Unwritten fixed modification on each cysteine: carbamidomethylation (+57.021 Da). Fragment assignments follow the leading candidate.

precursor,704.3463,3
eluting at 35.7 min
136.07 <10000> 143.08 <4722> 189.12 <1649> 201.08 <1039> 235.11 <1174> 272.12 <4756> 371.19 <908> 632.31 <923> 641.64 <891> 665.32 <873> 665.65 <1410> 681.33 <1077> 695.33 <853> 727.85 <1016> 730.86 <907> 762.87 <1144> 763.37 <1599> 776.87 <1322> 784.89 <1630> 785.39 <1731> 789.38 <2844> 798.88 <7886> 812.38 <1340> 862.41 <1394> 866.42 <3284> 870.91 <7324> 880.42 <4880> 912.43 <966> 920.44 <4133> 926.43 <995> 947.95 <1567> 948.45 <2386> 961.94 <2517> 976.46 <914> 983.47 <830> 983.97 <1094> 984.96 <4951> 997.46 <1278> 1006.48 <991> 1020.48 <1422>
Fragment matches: 189.12 y2 +AV, 1006.48 y8, 789.38 y13²⁺, 870.91 y14²⁺ +Y, 920.44 y15²⁺ +V, 984.96 y16²⁺ +E, 1020.48 y17²⁺ +A, 143.08 b2 +AA, 272.12 b3 +E, 371.19 b4 +V, 798.88 b14²⁺, 880.42 b15²⁺ +Y, 961.94 b16²⁺ +Y, 997.46 b17²⁺ +A, 862.41 y14-NH3²⁺, 976.46 y16-NH3²⁺, 201.08 int AE, 235.11 int YA, 136.07 Imm-Y
Candidates, best first:
1) AAEVYGTERQPRTHYYAV: probable, 90%
Mods: none
Precursor mass error: -2.9 ppm
Bond coverage: 10 of 17
Protein match: Lactotransferrin (LTF, P02788)
Organism: Homo sapiens
Order not fixed by the main ion series: G6-Q10, P11-H14

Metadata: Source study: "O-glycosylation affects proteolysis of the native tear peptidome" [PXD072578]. Sampled organism(s): Homo sapiens. Sample details: material: tear fluid; extract: endogenous peptides (10 kDa filtrate). Prep note: protease digestion skipped. Peptides were fragmented with HCD and the spectra were recorded on Orbitrap Eclipse.